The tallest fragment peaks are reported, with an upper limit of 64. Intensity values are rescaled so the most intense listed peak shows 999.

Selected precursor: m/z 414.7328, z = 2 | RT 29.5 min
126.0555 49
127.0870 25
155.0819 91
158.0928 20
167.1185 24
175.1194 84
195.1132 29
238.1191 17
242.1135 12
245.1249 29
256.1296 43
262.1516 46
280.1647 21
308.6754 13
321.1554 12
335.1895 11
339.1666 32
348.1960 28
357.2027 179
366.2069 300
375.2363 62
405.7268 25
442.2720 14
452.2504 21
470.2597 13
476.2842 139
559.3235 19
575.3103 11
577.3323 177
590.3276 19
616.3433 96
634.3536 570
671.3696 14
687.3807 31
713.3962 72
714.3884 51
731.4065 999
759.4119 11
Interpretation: PPGTTISR (0.99)
Modified residues: none | Molecular formula: C35H61N11O12 | Monoisotopic mass: 827.4501 Da | Mass error: +1.1 ppm | Share of listed intensity explained: 91% | Protein: Polyamine-modulated factor 1 (PMF1, Q6P1K2) | Residues: 27-34 | Protein's organism: Homo sapiens | Neutral mass: 827.451 Da
Fragment ions: internal PG-CO at 127.0870, internal PG at 155.0819, y1-NH3 at 158.0928, a2 at 167.1185, y1 at 175.1194, b2 at 195.1132, internal PGT-H2O at 238.1191, y2-NH3 at 245.1249, internal PGT at 256.1296, y2 at 262.1516, y5-H2O++ at 280.1647, y6-H2O++ at 308.6754, y7-H2O++ at 357.2027, y7++ at 366.2069, y3 at 375.2363, prec-H2O++ at 405.7268, internal PGTTI at 470.2597, y4 at 476.2842, y5-H2O at 559.3235, y5 at 577.3323, y6-H2O at 616.3433, y6 at 634.3536, y7-H2O at 713.3962, y7 at 731.4065

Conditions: The sample is from Homo sapiens. Fragmentation: HCD.